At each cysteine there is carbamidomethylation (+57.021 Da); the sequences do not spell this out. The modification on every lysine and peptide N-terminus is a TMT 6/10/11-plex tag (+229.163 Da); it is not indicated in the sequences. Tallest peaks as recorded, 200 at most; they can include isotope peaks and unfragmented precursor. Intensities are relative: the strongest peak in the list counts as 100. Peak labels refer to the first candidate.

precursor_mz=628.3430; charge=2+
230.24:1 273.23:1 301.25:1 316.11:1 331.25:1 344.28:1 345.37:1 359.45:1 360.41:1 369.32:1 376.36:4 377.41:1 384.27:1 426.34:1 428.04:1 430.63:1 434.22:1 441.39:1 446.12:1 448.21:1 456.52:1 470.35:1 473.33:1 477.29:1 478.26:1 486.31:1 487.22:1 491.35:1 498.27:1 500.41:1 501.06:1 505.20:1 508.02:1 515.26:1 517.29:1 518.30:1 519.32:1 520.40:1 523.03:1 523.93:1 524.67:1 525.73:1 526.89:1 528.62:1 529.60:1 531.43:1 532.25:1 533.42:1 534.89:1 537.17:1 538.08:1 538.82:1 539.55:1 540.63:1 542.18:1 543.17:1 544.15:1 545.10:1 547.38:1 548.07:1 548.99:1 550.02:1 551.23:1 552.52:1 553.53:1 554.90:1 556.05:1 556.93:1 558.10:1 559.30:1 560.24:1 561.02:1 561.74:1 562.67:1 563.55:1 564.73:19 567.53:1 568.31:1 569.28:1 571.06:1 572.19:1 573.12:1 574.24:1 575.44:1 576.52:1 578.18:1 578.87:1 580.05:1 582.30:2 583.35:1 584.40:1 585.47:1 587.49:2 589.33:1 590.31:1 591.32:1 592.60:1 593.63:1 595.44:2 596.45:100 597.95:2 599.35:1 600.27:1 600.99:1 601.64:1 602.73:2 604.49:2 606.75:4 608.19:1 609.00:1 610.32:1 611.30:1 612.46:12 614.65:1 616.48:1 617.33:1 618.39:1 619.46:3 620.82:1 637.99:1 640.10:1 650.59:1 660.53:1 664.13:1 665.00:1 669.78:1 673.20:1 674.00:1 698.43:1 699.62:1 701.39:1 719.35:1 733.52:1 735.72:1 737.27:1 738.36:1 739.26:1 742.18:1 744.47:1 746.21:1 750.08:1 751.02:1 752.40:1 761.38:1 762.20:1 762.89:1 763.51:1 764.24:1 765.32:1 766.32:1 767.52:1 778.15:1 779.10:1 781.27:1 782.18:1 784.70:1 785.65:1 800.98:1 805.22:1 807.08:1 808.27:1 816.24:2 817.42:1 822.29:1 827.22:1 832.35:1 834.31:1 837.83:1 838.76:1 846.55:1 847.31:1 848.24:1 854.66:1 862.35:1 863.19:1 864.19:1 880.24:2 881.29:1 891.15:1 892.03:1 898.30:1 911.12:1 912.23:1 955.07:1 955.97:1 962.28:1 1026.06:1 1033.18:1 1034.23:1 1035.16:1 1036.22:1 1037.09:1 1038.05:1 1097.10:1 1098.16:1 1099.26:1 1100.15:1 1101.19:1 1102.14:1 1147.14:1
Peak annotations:
- y1, 376.36
- y1 M+1, 377.41
- precursor-H2O++, 619.46
Ranked matches:
  AM[+15.9949]GIM[+15.9949]DK (confidence 60%)
Neutral mass: 1254.671 Da

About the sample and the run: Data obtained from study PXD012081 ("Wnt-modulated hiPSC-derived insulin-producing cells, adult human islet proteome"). Sample from Homo sapiens. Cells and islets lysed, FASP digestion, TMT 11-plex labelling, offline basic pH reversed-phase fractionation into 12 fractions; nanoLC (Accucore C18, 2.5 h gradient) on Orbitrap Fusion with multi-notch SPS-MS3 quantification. Digestion enzyme: trypsin. Recorded with CID fragmentation (instrument: Orbitrap Fusion). Fragment m/z values are accurate only to about 0.5.